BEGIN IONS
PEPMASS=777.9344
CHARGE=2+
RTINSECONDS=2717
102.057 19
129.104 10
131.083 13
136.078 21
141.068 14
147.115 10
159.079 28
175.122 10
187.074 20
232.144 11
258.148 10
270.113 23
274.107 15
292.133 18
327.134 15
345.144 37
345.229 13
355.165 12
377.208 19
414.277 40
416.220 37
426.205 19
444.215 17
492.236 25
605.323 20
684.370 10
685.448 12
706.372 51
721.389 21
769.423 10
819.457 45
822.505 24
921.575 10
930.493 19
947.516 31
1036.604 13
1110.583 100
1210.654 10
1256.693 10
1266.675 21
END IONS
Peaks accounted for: {"175.122": "y1+ +R", "232.144": "y2+ +G", "345.229": "y3+ +L", "685.448": "y6+ +QLV", "822.505": "y7+ +H", "921.575": "y8+ +V", "1036.604": "y9+ +D", "1256.693": "y11+ +GY", "721.389": "y13++ +GQ", "684.370": "y12-NH3++", "769.423": "prec-NH3++", "136.078": "Imm-Y"}
Top hit: IGQGYDVHQLVLGR (prob. 99%)
Chemical formula: C69H111N21O20
Precursor mass error: +14.7 ppm
Explained intensity: 19%
Bonds covered: 9 of 13
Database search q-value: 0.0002
Species: Carnobacterium divergens
Order not shown by the fragments: G2-Q3, G4-Y5, Q9-V11
Probable co-eluting peptide: ASEGVYQITLDTEK/2 at m/z 777.40, with y1+ 147.115, b2+ 159.079, b4+ 345.144, y3+ 377.208, b5+ 444.215, y4+ 492.236, y5+ 605.323, y6+ 706.372, y7+ 819.457, y8+ 947.516, y9+ 1110.583, y11+ 1266.675

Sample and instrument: Sample details: material: bacterial cells; medium: meat simulation medium; time: exponential growth phase. Enzymatic digestion was performed using trypsin. Instrument used: Q Exactive HF-X. Fragmentation used: HCD.